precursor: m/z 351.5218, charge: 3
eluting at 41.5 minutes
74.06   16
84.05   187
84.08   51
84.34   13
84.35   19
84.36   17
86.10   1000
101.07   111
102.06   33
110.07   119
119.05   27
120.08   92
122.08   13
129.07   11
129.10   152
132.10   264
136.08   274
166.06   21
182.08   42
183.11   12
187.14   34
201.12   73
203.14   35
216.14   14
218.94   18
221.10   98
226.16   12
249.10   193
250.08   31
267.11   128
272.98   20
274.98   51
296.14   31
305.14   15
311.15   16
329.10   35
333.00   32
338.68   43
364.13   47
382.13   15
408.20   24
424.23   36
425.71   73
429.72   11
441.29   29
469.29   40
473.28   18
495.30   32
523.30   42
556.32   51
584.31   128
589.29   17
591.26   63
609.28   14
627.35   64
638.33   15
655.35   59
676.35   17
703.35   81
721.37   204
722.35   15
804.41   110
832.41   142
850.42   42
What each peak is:
- Imm-L/I, 86.10
- y1, 132.10
- b2-18, 249.10
- Imm-E-18, 84.05
- b7-18, 832.41
- b2, 267.11
- Imm-H, 110.07
- Imm-Q, 101.07
- b7^2, 425.71
- b5-18, 591.26
- b3-18, 364.13
- b7, 850.42
- internal ARIQ, 469.29
- y2, 203.14
- a1, 102.06
- b5-18^2, 296.14
- b5^2, 305.14
- b3, 382.13
- b6, 722.35
- b5, 609.28
Match: EHDARIQAL
Confidence: 99%
Other candidates: none
Modifications: none | Explained intensity: 54% | Bond coverage: 6 of 8 | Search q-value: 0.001 | Protein: F-box/WD repeat-containing protein 8 (FBXW8, Q8N3Y1) | Protein positions: 297-305 | Protein's organism: Homo sapiens | Precursor neutral mass: 1051.544 Da

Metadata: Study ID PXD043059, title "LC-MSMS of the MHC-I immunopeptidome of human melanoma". Sample: Homo sapiens. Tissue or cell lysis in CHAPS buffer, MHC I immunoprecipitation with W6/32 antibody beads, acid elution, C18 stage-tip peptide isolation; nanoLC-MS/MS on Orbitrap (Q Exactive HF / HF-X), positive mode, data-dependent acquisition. Experimental condition: extract: MHC class I immunoprecipitated peptides. The analysis was done without digesting the sample with a protease.